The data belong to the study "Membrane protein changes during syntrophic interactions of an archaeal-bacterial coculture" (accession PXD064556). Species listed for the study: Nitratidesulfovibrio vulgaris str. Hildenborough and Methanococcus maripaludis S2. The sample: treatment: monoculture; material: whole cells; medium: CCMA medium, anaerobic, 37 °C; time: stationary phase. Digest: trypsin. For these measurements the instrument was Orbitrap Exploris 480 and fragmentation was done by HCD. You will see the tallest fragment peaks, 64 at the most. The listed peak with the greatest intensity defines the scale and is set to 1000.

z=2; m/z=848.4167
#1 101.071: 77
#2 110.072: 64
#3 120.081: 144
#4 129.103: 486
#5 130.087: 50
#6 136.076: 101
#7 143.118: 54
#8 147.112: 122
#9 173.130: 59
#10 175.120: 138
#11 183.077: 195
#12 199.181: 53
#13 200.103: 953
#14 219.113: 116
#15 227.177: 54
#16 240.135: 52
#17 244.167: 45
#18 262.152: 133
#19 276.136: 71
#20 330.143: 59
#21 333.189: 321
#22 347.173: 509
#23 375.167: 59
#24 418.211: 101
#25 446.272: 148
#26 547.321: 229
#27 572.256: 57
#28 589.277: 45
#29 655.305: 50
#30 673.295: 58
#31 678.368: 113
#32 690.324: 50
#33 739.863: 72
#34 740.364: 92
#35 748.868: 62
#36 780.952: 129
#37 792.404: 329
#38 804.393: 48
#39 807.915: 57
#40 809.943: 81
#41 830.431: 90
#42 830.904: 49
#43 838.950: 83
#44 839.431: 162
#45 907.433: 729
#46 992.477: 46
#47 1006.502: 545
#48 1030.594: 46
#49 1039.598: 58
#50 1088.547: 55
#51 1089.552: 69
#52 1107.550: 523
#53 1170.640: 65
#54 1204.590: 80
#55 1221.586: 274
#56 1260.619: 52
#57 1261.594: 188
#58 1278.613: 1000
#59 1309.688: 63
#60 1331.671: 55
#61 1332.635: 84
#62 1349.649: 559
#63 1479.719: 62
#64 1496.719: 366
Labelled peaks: 175.120 y1 +R; 262.152 y2 +S; 333.189 y3 +A; 446.272 y4 +I; 547.321 y5 +T; 678.368 y6 +M; 792.404 y7 +N; 907.433 y8 +D; 1006.502 y9 +V; 1107.550 y10 +T; 1221.586 y11 +N; 1278.613 y12 +G; 1349.649 y13 +A; 1496.719 y14 +F; 748.868 y14++; 200.103 b2 +AQ; 347.173 b3 +F; 418.211 b4 +A; 589.277 b6 +GN; 690.324 b7 +T; 1261.594 y12-NH3; 1332.635 y13-NH3; 739.863 y14-H2O++; 183.077 b2-NH3; 330.143 b3-NH3; 673.295 b7-NH3; 219.113 FA internal; 276.136 QF internal; 101.071 immonium Q; 120.081 immonium F; 740.364 y14-H2O++ iso1
Proposed peptides:
1. AQFAGNTVDNMTIASR, probability 0.99
Modifications: none; Precursor mass error: +8.4 ppm; Intensity explained: 76%; Bonds covered: 14 of 15; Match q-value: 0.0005; Protein's organism: Methanococcus maripaludis; Observed mass: 1694.819 Da; Peptide ends: one end was not made by the enzyme; Residues the ladder does not order: A1-Q2